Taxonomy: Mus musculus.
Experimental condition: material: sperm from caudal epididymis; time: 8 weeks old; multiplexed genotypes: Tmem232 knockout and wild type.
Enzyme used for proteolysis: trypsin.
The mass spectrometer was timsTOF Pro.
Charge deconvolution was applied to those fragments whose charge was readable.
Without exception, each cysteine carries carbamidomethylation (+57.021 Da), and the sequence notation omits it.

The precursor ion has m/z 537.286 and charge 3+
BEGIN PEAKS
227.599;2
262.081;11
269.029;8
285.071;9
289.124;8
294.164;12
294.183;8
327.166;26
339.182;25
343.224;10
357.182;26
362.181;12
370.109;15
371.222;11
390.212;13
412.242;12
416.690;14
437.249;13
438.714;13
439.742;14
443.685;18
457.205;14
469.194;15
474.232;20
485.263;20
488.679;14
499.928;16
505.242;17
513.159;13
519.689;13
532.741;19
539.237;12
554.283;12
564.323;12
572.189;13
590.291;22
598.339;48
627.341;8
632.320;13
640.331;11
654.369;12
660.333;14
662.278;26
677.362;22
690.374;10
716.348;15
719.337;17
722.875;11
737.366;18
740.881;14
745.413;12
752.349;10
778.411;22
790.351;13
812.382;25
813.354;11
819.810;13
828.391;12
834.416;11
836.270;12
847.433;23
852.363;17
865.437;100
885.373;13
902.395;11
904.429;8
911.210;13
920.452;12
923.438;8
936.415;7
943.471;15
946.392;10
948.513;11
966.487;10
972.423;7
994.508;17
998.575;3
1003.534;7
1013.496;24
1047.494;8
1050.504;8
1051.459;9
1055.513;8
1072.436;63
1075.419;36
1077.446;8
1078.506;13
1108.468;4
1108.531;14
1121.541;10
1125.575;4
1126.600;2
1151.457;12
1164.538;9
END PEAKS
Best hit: LKENLFSTCKLEK - 0.90
Modified residues: only the fixed ones; Elemental formula: C71H120N18O22S; Calculated monoisotopic mass: 1608.8545 Da; Intensity explained: 24%; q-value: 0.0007; From protein: A-kinase anchor protein 3 (Akap3, O88987); Measured neutral mass: 1608.836 Da
Annotated peaks:
- 677.36: y5
- 339.18: y5++
- 778.41: y6
- 865.44: y7
- 1125.58: y9
- 371.22: b3
- 485.26: b4
- 598.34: b5
- 745.41: b6
- 660.33: y5-NH3
- 847.43: y7-H2O
- 994.51: y8-H2O
- 554.28: y9-H2O++
- 343.22: a3